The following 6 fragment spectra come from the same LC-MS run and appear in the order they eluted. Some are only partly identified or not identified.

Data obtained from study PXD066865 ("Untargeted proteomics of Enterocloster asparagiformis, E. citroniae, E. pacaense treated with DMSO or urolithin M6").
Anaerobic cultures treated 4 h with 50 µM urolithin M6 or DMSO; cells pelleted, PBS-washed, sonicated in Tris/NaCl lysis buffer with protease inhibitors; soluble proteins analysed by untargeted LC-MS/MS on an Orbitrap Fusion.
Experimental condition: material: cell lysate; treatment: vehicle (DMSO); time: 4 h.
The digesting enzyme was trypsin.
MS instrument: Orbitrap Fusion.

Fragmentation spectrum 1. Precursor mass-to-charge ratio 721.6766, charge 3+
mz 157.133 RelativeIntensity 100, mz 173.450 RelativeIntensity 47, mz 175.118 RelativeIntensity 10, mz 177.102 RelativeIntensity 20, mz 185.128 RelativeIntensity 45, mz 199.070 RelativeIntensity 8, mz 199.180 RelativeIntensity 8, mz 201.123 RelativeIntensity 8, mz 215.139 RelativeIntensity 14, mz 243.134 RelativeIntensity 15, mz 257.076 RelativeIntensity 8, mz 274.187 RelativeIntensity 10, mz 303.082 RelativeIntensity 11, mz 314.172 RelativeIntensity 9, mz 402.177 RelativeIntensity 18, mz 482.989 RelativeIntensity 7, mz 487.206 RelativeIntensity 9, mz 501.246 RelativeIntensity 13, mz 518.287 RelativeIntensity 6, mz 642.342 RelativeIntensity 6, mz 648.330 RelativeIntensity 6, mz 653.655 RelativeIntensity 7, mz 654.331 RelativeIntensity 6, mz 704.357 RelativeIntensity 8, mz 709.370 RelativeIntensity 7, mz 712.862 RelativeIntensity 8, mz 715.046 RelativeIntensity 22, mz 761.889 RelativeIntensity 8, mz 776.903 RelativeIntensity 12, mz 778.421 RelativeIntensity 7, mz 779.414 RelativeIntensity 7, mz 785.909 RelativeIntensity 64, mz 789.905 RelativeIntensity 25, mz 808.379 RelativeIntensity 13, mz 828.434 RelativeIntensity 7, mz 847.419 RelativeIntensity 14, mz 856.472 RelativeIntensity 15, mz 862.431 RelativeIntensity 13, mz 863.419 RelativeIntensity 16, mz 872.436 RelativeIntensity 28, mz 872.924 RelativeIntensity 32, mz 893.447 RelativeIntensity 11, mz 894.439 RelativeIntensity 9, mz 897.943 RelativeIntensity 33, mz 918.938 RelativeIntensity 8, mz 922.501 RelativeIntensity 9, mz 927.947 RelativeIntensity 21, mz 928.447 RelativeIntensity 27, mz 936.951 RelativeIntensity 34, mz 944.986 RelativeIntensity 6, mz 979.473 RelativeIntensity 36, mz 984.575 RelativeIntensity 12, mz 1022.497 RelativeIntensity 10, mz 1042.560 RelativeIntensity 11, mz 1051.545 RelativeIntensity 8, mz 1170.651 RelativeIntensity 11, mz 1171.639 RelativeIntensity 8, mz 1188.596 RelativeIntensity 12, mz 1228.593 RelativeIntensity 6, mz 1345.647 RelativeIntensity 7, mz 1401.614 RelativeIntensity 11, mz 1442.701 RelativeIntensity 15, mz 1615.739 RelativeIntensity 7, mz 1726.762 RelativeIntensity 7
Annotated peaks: [(175.118, "y1"), (518.287, "y4"), (922.501, "y7"), (1051.545, "y8"), (1188.596, "y9"), (712.862, "y11²⁺"), (789.905, "y13²⁺"), (847.419, "y14²⁺"), (897.943, "y15²⁺"), (979.473, "y16²⁺"), (704.357, "y11-NH3²⁺"), (177.102, "a2")]
Assignment: GFYTDGPHVHEYLQELTR via the M+1 peak
Chance of being right: 90%

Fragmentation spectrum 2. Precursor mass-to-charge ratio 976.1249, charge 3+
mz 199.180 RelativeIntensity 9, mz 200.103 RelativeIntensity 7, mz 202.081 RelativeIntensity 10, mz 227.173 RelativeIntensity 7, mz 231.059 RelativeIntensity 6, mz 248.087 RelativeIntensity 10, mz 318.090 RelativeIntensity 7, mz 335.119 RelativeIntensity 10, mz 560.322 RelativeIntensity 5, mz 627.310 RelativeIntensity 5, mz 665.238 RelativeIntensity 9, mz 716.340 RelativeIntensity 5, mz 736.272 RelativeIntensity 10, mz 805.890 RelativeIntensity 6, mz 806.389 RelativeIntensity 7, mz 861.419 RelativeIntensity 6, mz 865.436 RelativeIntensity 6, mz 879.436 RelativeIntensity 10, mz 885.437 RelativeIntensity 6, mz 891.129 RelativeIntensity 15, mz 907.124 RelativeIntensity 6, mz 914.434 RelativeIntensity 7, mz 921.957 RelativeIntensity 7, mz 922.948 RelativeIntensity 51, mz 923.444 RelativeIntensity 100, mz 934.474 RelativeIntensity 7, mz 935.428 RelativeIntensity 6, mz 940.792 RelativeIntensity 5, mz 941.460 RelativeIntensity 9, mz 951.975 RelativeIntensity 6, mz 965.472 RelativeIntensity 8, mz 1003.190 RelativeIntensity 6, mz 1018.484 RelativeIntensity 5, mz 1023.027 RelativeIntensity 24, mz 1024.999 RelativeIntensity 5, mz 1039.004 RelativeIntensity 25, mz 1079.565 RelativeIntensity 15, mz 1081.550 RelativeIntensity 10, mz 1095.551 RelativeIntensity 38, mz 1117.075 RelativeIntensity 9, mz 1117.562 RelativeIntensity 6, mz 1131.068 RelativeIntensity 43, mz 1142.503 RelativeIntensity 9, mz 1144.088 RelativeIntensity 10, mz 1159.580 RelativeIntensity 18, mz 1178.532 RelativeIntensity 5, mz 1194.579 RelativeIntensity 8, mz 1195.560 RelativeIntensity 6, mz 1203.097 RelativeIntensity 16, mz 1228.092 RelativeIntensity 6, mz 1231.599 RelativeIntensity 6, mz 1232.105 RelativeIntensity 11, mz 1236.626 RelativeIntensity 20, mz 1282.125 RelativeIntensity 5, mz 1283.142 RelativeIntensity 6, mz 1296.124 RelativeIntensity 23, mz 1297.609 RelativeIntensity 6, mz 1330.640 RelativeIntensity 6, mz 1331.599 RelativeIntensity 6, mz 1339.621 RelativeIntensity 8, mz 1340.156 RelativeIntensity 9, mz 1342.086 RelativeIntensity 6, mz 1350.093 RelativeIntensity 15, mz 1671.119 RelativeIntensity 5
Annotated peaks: [(248.087, "y2"), (335.119, "y3"), (665.238, "y7"), (736.272, "y8"), (1142.503, "y21²⁺"), (1350.093, "y25²⁺"), (227.173, "b2"), (921.957, "b16²⁺"), (965.472, "b17²⁺"), (1039.004, "b18²⁺"), (1095.551, "b19²⁺"), (1131.068, "b20²⁺"), (1159.580, "b21²⁺"), (1203.097, "b22²⁺"), (1231.599, "b23²⁺"), (1296.124, "b24²⁺"), (1339.621, "b25²⁺"), (231.059, "y2-NH3"), (318.090, "y3-NH3"), (1194.579, "b22-NH3²⁺"), (1330.640, "b25-H2O²⁺"), (199.180, "a2"), (202.081, "int GSG"), (1232.105, "b23²⁺ M+1")]
Assignment: LLSEQAGPDRDRNLYNSFLAGSGESND via the M+1 peak
Chance of being right: 90%

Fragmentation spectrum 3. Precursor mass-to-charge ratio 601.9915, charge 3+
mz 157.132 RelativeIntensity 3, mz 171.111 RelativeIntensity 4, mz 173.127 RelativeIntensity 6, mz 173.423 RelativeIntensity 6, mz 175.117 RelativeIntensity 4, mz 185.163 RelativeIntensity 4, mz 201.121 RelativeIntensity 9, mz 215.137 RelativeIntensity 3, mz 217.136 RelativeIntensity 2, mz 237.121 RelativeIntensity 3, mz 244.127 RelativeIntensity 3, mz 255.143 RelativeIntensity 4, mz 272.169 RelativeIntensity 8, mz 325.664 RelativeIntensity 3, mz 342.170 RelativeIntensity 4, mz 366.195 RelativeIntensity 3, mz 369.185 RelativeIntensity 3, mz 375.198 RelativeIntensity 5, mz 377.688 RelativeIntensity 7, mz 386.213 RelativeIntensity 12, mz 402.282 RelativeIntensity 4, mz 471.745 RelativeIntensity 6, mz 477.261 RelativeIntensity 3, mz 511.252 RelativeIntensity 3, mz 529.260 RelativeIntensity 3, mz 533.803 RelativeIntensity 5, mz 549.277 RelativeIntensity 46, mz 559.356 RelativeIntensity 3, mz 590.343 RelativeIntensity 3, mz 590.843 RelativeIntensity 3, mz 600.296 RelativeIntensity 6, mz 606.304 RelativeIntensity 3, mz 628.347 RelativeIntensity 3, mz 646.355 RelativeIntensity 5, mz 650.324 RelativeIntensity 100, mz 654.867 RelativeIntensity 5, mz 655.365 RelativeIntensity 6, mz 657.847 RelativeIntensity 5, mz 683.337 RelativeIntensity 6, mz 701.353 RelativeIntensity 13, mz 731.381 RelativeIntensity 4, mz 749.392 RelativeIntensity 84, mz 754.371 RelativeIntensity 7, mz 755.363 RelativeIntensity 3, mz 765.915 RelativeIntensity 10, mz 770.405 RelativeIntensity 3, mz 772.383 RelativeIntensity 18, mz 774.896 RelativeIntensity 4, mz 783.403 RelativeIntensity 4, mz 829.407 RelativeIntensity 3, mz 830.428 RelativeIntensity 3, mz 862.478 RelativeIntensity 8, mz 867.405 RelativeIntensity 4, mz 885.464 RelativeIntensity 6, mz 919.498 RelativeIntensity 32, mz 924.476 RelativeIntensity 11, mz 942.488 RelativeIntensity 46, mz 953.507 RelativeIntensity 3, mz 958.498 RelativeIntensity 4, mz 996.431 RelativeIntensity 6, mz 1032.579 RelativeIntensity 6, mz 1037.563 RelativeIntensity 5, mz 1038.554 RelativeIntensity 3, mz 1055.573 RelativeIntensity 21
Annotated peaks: [(175.117, "y1"), (272.169, "y2"), (386.213, "y3"), (549.277, "y4"), (650.324, "y5"), (325.664, "y5²⁺"), (749.392, "y6"), (375.198, "y6²⁺"), (862.478, "y7"), (919.498, "y8"), (1032.579, "y9"), (244.127, "b2"), (600.296, "b5"), (701.353, "b6"), (772.383, "b7"), (885.464, "b8"), (942.488, "b9"), (471.745, "b9²⁺"), (1055.573, "b10"), (628.347, "b12²⁺"), (255.143, "y2-NH3"), (369.185, "y3-NH3"), (731.381, "y6-H2O"), (366.195, "y6-H2O²⁺"), (683.337, "b6-H2O"), (342.170, "b6-H2O²⁺"), (754.371, "b7-H2O"), (755.363, "b7-NH3"), (377.688, "b7-H2O²⁺"), (924.476, "b9-H2O"), (1037.563, "b10-H2O"), (1038.554, "b10-NH3"), (171.111, "int LG"), (173.127, "int VT-CO"), (201.121, "int VT")]
Assignment: GK(+58.01)DLQTALGIVTYNPR
Chance of being right: 70%

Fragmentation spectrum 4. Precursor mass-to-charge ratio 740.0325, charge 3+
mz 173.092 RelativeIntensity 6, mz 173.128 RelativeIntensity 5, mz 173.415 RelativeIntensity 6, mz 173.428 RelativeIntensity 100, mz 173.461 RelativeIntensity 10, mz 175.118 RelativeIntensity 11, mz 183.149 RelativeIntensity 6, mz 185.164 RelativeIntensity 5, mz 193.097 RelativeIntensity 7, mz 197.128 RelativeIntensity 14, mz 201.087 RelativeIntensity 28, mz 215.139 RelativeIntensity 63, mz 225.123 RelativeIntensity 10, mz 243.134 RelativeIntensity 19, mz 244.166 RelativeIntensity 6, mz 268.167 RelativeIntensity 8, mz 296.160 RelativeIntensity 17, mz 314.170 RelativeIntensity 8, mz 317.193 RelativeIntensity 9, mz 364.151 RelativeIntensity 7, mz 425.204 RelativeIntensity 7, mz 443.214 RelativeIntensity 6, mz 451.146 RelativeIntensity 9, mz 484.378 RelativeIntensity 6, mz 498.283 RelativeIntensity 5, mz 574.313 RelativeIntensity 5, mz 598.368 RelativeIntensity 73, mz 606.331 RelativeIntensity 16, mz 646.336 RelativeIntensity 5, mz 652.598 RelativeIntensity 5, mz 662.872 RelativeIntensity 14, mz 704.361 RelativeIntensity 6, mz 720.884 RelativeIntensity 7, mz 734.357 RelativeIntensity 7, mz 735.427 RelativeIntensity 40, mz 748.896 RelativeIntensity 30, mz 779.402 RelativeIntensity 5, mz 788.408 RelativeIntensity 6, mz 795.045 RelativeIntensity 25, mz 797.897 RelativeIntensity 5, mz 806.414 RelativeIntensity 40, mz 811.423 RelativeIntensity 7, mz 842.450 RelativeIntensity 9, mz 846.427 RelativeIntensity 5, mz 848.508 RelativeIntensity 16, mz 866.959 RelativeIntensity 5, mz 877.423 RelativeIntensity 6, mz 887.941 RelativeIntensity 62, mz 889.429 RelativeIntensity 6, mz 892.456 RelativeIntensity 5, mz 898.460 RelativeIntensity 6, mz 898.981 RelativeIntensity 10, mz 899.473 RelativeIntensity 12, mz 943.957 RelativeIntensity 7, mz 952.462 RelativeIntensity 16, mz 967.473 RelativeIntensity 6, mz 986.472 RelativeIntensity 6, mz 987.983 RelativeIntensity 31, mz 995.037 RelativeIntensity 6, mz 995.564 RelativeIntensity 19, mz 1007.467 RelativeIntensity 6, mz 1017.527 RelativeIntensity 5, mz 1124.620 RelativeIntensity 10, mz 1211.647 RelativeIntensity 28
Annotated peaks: [(175.118, "y1"), (317.193, "y3"), (598.368, "y6"), (735.427, "y7"), (848.508, "y8"), (1124.620, "y10"), (1211.647, "y11"), (606.331, "y11²⁺"), (662.872, "y12²⁺"), (748.896, "y14²⁺"), (806.414, "y15²⁺"), (887.941, "y16²⁺"), (952.462, "y17²⁺"), (987.983, "y18²⁺"), (243.134, "b2"), (314.170, "b3"), (443.214, "b4"), (986.472, "b18²⁺"), (797.897, "y15-NH3²⁺"), (943.957, "y17-NH3²⁺"), (225.123, "b2-H2O"), (296.160, "b3-H2O"), (425.204, "b4-H2O"), (215.139, "a2"), (173.092, "int AE-CO"), (201.087, "int AE"), (364.151, "int AEY"), (451.146, "int YDGD")]
Assignment: EIAEYDGDISEFLHPAIAAR via the M+1 peak
Chance of being right: 99%

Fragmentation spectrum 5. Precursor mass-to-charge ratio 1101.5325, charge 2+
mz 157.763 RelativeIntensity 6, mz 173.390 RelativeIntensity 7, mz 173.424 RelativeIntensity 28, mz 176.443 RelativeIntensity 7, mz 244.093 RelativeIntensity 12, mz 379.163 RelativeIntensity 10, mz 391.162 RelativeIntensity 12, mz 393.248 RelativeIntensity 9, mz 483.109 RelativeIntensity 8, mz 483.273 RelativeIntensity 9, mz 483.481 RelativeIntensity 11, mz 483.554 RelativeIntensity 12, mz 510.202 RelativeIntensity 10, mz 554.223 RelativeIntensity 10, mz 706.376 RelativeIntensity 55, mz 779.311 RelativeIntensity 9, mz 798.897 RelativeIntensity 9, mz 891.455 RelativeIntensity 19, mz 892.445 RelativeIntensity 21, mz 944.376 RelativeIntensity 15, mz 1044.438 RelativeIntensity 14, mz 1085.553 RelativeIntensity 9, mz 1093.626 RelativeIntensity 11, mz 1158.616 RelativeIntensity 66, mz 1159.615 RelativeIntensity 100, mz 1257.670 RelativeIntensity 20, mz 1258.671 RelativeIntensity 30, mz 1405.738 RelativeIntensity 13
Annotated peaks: [(393.248, "y3"), (706.376, "y6"), (891.455, "y8"), (1158.616, "y11"), (1257.670, "y12"), (244.093, "b3"), (554.223, "b5"), (944.376, "b8"), (391.162, "int FQD"), (1159.615, "y11 M+1"), (1258.671, "y12 M+1")]
Assignment: AGDYFQDFVGPLGQPSEFVK via the M+1 peak
Chance of being right: 90%

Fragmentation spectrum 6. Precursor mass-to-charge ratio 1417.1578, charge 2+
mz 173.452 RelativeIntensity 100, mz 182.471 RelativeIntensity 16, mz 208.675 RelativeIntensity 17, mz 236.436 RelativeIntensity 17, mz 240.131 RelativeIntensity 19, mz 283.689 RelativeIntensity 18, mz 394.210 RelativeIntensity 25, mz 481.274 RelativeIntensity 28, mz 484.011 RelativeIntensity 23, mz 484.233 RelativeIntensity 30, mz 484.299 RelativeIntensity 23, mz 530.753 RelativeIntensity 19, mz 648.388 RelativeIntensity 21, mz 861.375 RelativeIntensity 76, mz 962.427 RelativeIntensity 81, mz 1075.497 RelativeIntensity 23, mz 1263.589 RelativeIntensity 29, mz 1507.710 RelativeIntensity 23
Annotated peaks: [(861.375, "y7"), (962.427, "y8"), (1075.497, "y9"), (1263.589, "y11"), (394.210, "b5-H2O"), (481.274, "int PAAIQ")]
Assignment: TAPAAIQIAC[+58.0055]DLVDEGMITPEEAVC[+58.0055]R via the M+1 peak
Chance of being right: 60%